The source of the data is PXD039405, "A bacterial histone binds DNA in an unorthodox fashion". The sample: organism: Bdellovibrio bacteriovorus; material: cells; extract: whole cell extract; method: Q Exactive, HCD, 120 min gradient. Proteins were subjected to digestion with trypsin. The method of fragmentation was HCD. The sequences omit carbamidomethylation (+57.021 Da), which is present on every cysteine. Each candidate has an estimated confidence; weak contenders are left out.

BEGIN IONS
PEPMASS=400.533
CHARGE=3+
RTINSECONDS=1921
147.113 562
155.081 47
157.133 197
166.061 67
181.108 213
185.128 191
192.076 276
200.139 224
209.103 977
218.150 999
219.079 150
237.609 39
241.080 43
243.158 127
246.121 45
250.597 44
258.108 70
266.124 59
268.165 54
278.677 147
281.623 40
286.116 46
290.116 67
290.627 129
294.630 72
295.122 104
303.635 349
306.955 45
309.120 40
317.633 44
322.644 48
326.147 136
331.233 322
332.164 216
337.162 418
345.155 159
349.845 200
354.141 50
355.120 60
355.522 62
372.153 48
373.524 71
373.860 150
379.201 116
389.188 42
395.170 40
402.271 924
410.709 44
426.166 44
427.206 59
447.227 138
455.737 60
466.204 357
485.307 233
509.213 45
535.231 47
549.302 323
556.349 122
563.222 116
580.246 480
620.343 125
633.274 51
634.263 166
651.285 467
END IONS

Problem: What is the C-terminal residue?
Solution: K, that is, lysine.

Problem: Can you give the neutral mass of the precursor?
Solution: That works out to 1198.577 Da: (m/z − 1.00728) × 3.

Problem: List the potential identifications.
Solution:
1) AHQENAM[+15.9949]AIAK: 99%

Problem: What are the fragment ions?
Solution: [(147.11, "y1"), (218.15, "y2"), (331.23, "y3"), (402.27, "y4"), (549.30, "y5"), (620.34, "y6"), (209.10, "b2"), (337.16, "b3"), (466.20, "b4"), (580.25, "b5"), (290.63, "b5^2"), (651.29, "b6"), (326.15, "b6^2"), (200.14, "y2-H2O"), (485.31, "y5-CH4SO"), (556.35, "y6-CH4SO"), (563.22, "b5-NH3"), (281.62, "b5-H2O^2"), (633.27, "b6-H2O"), (634.26, "b6-NH3"), (317.63, "b6-NH3^2"), (181.11, "a2"), (379.20, "prec-CH4SO^3"), (157.13, "int(AI-CO)"), (185.13, "int(AI)"), (219.08, "int(AM[+15.9949])"), (258.11, "int(QE)"), (266.12, "int(HQ)"), (290.12, "int(AM[+15.9949]A)"), (332.16, "int(M[+15.9949]AI)"), (354.14, "int(QEN-H2O)"), (372.15, "int(QEN)"), (395.17, "int(HQE)"), (509.21, "int(HQEN)")]

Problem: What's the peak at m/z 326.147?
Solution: m/z 326.147 = b6^2; the first 6 residues (AHQENA), charge 2+.